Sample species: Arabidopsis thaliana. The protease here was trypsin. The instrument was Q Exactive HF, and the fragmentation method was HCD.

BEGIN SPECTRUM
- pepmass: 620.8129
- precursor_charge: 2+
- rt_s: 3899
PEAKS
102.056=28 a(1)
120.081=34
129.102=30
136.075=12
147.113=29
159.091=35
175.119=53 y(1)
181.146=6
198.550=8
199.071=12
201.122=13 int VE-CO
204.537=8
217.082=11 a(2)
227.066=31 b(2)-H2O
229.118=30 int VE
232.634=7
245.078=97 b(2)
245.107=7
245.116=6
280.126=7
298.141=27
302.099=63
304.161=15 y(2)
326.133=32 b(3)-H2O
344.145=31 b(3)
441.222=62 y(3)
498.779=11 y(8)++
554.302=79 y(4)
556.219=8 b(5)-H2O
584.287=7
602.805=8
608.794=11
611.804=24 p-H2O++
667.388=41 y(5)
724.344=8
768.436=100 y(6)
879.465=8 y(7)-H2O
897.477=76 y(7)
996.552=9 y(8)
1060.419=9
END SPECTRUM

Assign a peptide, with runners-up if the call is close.
EDVETLLHER - 0.99

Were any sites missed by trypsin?
None present.